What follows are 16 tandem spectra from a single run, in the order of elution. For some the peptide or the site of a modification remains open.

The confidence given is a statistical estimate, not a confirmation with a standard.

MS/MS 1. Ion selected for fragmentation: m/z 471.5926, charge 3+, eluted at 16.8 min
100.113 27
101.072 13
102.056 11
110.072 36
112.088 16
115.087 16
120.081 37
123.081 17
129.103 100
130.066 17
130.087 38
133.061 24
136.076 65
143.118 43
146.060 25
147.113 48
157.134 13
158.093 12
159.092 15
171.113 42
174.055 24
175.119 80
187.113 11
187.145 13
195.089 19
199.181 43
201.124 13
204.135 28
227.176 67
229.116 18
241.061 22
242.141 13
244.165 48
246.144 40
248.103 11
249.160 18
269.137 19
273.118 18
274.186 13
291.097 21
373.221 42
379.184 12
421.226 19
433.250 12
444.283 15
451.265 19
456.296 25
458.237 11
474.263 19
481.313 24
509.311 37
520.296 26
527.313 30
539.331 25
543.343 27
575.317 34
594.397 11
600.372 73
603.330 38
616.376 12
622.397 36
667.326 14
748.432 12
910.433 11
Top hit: DDRVRDLGIPTR, probability 0.30
Precursor neutral mass: 1411.756 Da
Fragment annotation:
175.119: y1 +R
373.221: y3 +PT
187.113: y3^2
433.250: y11^3
379.184: b6^2
158.093: y1-NH3
910.433: b8-NH3
112.088: Imm-R-NH3

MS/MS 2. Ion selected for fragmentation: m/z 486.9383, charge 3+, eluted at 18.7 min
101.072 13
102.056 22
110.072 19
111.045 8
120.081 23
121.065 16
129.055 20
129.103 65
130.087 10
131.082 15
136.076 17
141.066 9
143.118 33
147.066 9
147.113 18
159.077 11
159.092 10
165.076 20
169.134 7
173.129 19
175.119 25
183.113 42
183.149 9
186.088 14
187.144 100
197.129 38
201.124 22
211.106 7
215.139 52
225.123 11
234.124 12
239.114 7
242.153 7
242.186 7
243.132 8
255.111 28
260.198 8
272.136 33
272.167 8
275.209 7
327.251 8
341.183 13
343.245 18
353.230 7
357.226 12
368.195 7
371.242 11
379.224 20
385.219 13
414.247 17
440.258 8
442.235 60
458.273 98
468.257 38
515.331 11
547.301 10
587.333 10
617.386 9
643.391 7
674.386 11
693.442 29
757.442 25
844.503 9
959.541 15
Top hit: no confident match
Precursor neutral mass: 1457.793 Da

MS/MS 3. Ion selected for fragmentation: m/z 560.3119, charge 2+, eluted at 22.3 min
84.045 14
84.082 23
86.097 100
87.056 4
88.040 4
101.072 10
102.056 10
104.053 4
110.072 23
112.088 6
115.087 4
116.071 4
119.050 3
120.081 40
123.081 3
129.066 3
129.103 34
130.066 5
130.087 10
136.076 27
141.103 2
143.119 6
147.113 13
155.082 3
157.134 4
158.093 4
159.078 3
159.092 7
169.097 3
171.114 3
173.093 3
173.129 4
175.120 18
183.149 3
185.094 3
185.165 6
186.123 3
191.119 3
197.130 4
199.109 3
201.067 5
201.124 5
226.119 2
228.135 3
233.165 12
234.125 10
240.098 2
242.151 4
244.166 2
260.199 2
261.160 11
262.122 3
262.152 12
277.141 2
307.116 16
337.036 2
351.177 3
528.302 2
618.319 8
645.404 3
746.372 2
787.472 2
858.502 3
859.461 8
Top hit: WM[Oxidation]RKQIGGK, probability 0.30
Precursor neutral mass: 1118.609 Da
Fragment annotation:
147.113: y1 +K
261.160: y3 +GG
618.319: b4
746.372: b5 +Q
859.461: b6 +I
129.103: y1-H2O
130.087: y1-NH3
186.123: y2-H2O
228.135: IGG internal
84.045: Imm-Q-NH3
84.082: Imm-K-NH3
86.097: Imm-L/I
101.072: Imm-Q
104.053: Imm-M
112.088: Imm-R-NH3
159.092: Imm-W

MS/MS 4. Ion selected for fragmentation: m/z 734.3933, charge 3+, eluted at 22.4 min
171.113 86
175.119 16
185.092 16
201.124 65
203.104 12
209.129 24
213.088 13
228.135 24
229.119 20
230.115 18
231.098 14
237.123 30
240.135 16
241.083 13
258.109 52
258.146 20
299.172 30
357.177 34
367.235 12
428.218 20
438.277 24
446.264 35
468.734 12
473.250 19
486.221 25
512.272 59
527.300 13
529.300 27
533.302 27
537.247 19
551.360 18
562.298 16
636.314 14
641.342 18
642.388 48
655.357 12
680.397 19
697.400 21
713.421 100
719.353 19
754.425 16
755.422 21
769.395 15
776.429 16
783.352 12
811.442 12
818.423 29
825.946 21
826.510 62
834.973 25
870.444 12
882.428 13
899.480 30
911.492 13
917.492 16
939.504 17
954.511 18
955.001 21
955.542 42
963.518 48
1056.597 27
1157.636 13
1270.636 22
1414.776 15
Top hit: no confident match
Precursor neutral mass: 2200.158 Da

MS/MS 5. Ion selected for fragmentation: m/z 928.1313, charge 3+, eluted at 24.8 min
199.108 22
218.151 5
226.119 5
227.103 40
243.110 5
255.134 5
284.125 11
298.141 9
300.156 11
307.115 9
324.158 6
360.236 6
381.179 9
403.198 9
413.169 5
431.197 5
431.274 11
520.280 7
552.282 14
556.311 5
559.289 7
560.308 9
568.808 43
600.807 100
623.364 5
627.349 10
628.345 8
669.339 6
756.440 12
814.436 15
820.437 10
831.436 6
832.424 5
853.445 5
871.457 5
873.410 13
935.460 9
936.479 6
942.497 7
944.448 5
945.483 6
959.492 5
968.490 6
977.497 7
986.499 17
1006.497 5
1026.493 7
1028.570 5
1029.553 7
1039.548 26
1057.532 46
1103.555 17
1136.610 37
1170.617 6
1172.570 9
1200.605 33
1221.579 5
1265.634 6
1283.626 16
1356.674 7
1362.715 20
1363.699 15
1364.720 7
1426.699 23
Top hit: unidentified
Precursor neutral mass: 2781.372 Da

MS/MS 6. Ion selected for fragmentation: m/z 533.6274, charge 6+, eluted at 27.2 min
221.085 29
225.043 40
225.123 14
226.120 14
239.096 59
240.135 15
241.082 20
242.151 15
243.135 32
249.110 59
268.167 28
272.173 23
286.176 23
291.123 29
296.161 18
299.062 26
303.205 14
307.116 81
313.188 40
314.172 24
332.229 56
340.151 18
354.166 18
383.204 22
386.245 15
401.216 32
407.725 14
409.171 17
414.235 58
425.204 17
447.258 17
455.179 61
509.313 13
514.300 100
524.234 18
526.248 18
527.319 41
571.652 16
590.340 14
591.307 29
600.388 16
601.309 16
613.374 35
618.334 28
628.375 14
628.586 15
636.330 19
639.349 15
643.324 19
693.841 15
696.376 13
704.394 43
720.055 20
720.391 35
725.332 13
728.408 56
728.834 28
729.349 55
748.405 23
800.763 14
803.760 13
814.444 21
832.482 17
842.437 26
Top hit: no confident match
Precursor neutral mass: 3195.721 Da

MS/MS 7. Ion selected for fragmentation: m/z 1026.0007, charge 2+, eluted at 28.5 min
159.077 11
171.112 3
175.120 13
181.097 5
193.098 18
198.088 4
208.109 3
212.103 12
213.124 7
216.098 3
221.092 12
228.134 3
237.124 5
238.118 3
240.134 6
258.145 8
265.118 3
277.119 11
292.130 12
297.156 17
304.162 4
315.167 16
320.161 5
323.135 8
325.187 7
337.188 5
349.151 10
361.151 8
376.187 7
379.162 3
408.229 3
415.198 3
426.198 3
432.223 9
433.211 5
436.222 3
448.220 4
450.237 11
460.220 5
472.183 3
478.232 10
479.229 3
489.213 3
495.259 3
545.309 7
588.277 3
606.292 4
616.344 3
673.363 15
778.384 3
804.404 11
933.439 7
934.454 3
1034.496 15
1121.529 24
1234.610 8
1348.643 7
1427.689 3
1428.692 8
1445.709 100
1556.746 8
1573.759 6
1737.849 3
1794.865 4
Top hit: no peptide assigned
Precursor neutral mass: 2049.987 Da

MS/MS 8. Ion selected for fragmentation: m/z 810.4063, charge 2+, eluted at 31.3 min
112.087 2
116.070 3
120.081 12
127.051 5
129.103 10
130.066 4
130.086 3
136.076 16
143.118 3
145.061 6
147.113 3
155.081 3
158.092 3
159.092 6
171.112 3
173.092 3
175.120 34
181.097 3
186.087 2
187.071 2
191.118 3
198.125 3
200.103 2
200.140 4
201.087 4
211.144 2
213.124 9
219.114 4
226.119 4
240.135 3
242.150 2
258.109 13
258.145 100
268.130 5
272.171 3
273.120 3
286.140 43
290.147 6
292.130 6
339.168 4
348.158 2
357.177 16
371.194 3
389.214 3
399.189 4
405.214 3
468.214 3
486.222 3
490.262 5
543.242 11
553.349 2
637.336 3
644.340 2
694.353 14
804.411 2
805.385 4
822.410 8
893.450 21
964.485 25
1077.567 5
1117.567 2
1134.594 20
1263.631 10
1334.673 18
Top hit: none found
Precursor neutral mass: 1618.798 Da

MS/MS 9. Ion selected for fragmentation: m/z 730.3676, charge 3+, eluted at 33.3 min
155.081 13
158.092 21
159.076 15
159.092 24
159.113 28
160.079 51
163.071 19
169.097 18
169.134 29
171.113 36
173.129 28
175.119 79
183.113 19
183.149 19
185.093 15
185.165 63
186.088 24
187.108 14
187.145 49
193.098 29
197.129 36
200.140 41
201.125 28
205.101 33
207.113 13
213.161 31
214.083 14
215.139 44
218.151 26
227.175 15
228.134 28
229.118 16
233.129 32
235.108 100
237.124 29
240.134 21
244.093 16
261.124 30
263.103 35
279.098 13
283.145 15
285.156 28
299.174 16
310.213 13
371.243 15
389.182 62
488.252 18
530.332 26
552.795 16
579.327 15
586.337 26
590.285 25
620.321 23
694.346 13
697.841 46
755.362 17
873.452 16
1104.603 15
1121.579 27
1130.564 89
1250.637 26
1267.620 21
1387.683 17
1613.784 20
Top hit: MTGSSLPKHETFFFYLQR, probability 0.85
PTMs: none | Matched intensity: 11% | From protein: Nitrite oxidoreductase beta subunit (nxrB, U6BKN3) | Species: Nitrospira moscoviensis | Precursor neutral mass: 2188.081 Da | Residues the ladder does not order: M1-K8, H9-E10, T11-F14, Y15-Q17
Fragment annotation:
175.119: y1 +R
579.327: y4 +YLQ
1121.579: y8
1387.683: y10 +HE
694.346: y10^2
158.092: y1-NH3
205.101: a2
Probably co-isolated: VANLYDMIHPNALDNMTVR [z=3] - b2 171.113, b3 285.156, y5 620.321, y10 1130.564, y11 1267.620

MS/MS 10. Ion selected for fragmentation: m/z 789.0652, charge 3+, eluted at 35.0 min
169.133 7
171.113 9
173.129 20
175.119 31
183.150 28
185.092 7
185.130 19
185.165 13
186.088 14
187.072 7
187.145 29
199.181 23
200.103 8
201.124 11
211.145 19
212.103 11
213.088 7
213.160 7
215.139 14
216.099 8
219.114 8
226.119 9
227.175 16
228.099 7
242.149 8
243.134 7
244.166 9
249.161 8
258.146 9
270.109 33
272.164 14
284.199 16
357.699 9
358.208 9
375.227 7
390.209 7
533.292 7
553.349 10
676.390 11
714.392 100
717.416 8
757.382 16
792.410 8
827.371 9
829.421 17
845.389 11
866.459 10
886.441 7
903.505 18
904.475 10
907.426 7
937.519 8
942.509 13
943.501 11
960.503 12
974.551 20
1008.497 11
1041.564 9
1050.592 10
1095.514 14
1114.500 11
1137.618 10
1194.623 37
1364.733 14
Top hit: no reliable match
Precursor neutral mass: 2364.174 Da

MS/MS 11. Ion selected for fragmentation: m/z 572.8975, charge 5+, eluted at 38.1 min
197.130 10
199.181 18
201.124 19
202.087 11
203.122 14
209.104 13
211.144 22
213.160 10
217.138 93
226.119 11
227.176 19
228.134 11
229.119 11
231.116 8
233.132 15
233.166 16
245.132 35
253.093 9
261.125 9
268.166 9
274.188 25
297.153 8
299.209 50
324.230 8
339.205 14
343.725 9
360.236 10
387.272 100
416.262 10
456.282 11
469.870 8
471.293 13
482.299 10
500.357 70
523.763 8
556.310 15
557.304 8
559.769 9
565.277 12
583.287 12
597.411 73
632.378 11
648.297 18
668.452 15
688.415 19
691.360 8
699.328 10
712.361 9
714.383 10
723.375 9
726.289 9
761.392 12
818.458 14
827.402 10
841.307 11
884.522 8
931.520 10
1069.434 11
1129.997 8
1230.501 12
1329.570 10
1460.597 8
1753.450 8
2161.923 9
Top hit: IMVDENMHDIDFLKQFTDAPILVR, probability 0.90
PTMs: none | Matched intensity: 56% | From protein: Putative Nitrite oxidoreductase, alpha subunit (NITMOv2_4538, A0A0K2GJY5) | Species: Nitrospira moscoviensis | Precursor neutral mass: 2859.451 Da | Residues the ladder does not order: I1-M2, V3-F16, T17-D18, V23-R24
Fragment annotation:
274.188: y2 +VR
387.272: y3 +L
500.357: y4 +I
597.411: y5 +P
299.209: y5^2
668.452: y6 +A
884.522: y8 +TD
245.132: b2 +IM
217.138: a2
199.181: IL-CO internal
201.124: DI-CO internal
203.122: MV-CO internal
211.144: PI internal
213.160: LV internal
227.176: IL internal
229.119: DI internal
231.116: MV internal
253.093: HD internal
324.230: PIL internal

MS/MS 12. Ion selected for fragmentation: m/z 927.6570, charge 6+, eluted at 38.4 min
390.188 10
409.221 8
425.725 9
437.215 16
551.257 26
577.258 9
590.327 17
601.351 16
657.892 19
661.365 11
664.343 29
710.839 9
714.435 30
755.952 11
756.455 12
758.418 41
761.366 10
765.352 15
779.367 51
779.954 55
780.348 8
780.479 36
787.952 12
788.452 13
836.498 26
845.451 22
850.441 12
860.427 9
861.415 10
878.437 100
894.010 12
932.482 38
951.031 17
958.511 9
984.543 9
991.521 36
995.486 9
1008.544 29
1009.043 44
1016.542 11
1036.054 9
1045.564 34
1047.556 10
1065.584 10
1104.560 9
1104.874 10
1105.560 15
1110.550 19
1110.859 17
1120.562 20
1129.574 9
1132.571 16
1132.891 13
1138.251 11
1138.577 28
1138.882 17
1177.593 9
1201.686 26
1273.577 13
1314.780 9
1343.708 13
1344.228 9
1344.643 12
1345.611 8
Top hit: not identified
Precursor neutral mass: 5559.898 Da

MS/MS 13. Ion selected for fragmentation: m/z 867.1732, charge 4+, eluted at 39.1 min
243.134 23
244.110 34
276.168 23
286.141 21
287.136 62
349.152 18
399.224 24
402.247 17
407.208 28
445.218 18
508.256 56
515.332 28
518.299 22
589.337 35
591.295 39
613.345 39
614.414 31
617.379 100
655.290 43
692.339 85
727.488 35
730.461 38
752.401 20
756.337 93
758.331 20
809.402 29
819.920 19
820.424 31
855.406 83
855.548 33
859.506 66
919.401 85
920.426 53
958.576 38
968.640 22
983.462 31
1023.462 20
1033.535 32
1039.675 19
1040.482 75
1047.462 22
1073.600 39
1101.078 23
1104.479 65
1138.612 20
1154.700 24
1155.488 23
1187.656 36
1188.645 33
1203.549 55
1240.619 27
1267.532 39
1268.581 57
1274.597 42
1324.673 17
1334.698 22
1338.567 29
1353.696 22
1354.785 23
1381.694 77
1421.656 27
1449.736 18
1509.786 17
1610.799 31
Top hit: TQGWETSFRYQIIKELFAYGQYTM[Oxidation]TMTR, probability 0.90
PTMs: oxidation on M24 | Matched intensity: 43% | From protein: Putative Vitamin B12 transporter BtuB (NITMOv2_1830, A0A0K2GBC1) | Species: Nitrospira moscoviensis | Precursor neutral mass: 3464.664 Da | Residues the ladder does not order: T1-G3, W4-I13, K14-F17, T27-R28
Fragment annotation:
276.168: y2 +TR
407.208: y3 +M
508.256: y4 +T
655.290: y5 +M[Oxidation]
756.337: y6 +T
919.401: y7 +Y
1047.462: y8 +Q
1104.479: y9 +G
1267.532: y10 +Y
1338.567: y11 +A
287.136: b3 +TQG
1610.799: b13
591.295: y5-CH4SO
692.339: y6-CH4SO
855.406: y7-CH4SO
983.462: y8-CH4SO
1040.482: y9-CH4SO
1203.549: y10-CH4SO
1421.656: y12-CH4SO
349.152: YGQ internal
518.299: YQII internal
Probably co-isolated: IGLDFNDVEIPVFVR [z=2] - b4 399.224, y5 617.379, y6 730.461, y7 859.506, y8 958.576, y9 1073.600, y12 1449.736

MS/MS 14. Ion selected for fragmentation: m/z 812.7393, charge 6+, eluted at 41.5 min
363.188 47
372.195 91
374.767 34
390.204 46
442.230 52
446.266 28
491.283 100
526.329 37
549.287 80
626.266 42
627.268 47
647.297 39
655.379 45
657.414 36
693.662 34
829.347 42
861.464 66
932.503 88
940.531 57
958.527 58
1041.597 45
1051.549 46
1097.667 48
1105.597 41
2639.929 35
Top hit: no peptide assigned
Precursor neutral mass: 4870.392 Da

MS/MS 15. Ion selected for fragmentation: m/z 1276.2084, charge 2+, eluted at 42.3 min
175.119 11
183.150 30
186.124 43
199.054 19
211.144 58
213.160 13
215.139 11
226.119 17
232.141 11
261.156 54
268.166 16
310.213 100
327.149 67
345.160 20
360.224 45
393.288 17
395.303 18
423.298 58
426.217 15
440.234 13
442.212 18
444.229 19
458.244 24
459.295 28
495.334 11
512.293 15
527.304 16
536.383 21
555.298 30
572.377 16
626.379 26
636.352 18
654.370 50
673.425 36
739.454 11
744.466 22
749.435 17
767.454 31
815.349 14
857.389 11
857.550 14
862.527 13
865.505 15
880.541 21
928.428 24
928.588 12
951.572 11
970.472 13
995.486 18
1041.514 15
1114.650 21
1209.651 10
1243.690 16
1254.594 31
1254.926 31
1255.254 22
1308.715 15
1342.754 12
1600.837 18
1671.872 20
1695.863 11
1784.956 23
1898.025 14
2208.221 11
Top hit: TKNNPVLIGESGVGKTAIVEGLAQR, probability 0.70
Precursor neutral mass: 2550.402 Da
Fragment annotation:
175.119: y1 +R
458.244: b4
555.298: b5 +P
654.370: b6 +V
767.454: b7 +L
880.541: b8 +I
527.304: y5-NH3
440.234: b4-H2O
636.352: b6-H2O
749.435: b7-H2O
862.527: b8-H2O
739.454: a7

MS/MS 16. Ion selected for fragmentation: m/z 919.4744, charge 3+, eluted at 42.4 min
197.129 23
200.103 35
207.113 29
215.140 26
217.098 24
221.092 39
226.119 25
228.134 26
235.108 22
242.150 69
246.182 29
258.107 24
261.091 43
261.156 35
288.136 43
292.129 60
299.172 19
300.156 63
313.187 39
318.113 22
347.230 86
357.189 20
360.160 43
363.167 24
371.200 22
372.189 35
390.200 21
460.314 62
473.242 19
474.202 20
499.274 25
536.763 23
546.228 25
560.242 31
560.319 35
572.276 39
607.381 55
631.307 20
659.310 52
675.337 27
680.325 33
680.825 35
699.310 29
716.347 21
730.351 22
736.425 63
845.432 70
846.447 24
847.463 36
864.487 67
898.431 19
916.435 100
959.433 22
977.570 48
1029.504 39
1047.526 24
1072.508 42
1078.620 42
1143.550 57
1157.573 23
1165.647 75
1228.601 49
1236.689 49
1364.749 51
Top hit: unknown
Precursor neutral mass: 2755.401 Da

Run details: The origin of the sample is Nitrospira moscoviensis. Proteolysis: trypsin. Source instrument: Q Exactive.